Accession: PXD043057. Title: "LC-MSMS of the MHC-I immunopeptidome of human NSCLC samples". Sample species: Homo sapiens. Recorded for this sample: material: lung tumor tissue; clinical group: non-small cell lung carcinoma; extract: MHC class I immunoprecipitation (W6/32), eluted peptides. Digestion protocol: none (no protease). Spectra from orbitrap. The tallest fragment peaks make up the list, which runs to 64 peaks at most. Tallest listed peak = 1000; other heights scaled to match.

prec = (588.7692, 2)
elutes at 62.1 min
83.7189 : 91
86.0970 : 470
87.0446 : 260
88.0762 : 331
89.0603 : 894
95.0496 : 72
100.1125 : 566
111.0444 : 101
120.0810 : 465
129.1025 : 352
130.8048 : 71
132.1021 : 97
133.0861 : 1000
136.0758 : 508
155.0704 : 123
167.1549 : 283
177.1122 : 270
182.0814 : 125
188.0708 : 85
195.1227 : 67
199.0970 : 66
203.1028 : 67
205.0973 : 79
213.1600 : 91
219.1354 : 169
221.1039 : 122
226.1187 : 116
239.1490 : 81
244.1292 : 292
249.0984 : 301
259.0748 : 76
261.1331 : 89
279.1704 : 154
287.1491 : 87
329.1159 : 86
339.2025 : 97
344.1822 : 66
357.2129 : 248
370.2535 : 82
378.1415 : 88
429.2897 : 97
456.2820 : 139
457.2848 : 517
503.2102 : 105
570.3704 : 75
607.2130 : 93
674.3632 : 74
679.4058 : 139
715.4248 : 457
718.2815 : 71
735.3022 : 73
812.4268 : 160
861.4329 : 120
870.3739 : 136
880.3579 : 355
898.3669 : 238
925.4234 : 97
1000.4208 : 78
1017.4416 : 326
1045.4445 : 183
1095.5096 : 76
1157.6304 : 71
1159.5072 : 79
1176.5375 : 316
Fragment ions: 132.1021 -> y1 +L | 279.1704 -> y2 +F | 249.0984 -> b2 +[Gln->pyro-Glu]-QH | 378.1415 -> b3 +E | 607.2130 -> b5 +DN | 735.3022 -> b6 +K | 898.3669 -> b7 +Y | 1045.4445 -> b8 +F | 718.2815 -> b6-NH3 | 880.3579 -> b7-H2O | 221.1039 -> a2 | 870.3739 -> a7 | 1017.4416 -> a8 | 1176.5375 -> precursor | 86.0970 -> imm(L/I) | 120.0810 -> imm(F) | 136.0758 -> imm(Y)
Peptide: [Gln->pyro-Glu]-QHEDNKYFL, 0.99
Mods: cyclisation to pyroglutamate on the N-terminus; Error: -0.8 ppm; Intensity explained: 31%; Bond coverage: 6 of 8; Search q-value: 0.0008; Protein match: Unconventional myosin-IXb (MYO9B, Q13459); Species: Homo sapiens; Order not fixed by the main ion series: Q1-H2, D4-N5